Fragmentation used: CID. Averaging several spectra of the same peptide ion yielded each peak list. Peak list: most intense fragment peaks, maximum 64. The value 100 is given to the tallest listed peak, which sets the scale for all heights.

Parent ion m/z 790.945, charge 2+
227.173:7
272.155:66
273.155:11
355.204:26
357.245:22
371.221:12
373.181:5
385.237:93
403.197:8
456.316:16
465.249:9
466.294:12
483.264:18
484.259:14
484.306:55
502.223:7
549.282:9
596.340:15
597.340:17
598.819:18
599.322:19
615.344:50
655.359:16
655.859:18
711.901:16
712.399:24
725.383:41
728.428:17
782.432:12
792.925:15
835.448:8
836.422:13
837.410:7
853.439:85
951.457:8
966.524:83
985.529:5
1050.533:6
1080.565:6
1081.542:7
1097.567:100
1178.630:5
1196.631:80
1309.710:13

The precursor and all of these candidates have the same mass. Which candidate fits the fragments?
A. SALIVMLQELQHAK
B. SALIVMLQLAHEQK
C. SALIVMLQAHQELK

Option A. Compare the matched b and y ions: 19 for A, 15 for B and 15 for C.

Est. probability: 99%
Explained peaks: 227.173 = internal LI | 272.155 = b3 | 273.155 = b3 iso1 | 355.204 = y3 | 357.245 = a4 | 373.181 = internal MLQ | 385.237 = b4 | 456.316 = a5 | 465.249 = y4-H2O | 466.294 = b5-H2O | 483.264 = y4 | 484.306 = b5 | 502.223 = internal MLQE | 549.282 = y9²⁺ | 596.340 = y5 | 597.340 = b6-H2O | 598.819 = y10²⁺ | 599.322 = y10²⁺ iso1 | 615.344 = b6 | 655.359 = y11²⁺ | 655.859 = y11²⁺ iso1 | 711.901 = y12²⁺ | 712.399 = y12²⁺ iso1 | 725.383 = y6 | 728.428 = b7 | 836.422 = y7-NH3 | 853.439 = y7 | 966.524 = y8 | 985.529 = b9 | 1097.567 = y9 | 1178.630 = y10-H2O | 1196.631 = y10 | 1309.710 = y11